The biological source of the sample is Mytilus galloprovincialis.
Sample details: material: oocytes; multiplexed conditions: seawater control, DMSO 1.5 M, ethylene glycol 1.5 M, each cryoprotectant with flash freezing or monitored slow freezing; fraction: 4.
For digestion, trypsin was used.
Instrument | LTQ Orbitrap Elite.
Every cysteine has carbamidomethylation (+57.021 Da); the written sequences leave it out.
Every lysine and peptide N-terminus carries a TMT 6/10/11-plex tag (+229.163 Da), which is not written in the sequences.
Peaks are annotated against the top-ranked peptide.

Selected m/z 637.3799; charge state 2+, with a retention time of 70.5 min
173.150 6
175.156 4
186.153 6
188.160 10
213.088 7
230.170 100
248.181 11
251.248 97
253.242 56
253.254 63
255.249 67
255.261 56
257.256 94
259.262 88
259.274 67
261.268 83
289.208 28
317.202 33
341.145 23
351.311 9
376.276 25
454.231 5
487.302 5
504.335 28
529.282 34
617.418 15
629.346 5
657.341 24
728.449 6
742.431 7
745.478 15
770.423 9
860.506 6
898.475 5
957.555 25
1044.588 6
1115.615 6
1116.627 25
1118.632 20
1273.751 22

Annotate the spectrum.
- y1 +K, 376.276
- y2 +Q, 504.335
- y3 +I, 617.418
- y4 +Q, 745.478
- y5 +D, 860.506
- y6 +P, 957.555
- b1 +S, 317.202
- b3 +PD, 529.282
- b4 +Q, 657.341
- b5 +I, 770.423
- b6 +Q, 898.475
- y4-NH3, 728.449
- a1, 289.208
- a4, 629.346
- a5, 742.431
- prec, 1273.751
- PDQ internal, 341.145
- PDQI internal, 454.231
- cleaved tag, 230.170

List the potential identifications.
1. SPDQIQK, almost certain, 99%